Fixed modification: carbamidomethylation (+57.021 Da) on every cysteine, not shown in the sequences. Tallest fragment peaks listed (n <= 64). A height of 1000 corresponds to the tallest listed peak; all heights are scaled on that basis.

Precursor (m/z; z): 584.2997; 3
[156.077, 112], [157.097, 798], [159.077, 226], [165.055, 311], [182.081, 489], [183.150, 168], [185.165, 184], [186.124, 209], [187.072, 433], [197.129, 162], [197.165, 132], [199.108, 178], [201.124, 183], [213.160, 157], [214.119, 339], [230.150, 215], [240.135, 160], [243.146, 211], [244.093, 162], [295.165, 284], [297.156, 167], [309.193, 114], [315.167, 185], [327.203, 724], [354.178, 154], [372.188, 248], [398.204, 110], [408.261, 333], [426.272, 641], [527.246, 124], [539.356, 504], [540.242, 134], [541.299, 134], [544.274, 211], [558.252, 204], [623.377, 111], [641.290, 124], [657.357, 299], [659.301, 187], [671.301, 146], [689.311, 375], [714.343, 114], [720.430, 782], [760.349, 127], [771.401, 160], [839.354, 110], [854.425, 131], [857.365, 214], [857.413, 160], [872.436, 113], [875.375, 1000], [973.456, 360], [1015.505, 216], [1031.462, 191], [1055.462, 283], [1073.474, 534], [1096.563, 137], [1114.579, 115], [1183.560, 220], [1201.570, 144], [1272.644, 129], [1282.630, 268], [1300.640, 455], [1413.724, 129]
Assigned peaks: 157.097 b2 | 182.081 y1 | 186.124 a3 | 214.119 b3 | 243.146 internal GGK | 244.093 internal GEG | 295.165 y2 | 297.156 internal GKE-H2O | 309.193 internal PTK-H2O | 315.167 internal GKE | 327.203 internal PTK | 372.188 internal EGGK | 426.272 internal PTKV | 539.356 internal PTKVL | 623.377 y5 | 714.343 b8 | 720.430 y6 | 1031.462 b11
Ranking:
1) GVGEGGKETTDPTKVLY (confidence 90%)
Formula: C76H123N19O28
Error: -0.7 ppm
Explained intensity: 38%
Bonds covered: 7 of 16
Neutral mass: 1749.877 Da
Residues whose order the peaks leave open: G1-V2, E4-E8, T9-D11, T13-V15

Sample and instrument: The sample analysed here came from Caenorhabditis elegans. Recorded for this sample: strain: syp-4::ha(ie29); gfp::cosa-1(meIs8); genotype: HA-tagged SYP-4, GFP-tagged COSA-1; material: meiotic nuclei from germline; time: young adult (48 hours after L1); medium: peptone-enriched nematode growth medium with E. coli OP50; treatment: bait: anti-HA antibody (SYP-4::HA); extract: anti-HA immunoprecipitation, in-gel digestion. Digestion enzyme: chymotrypsin.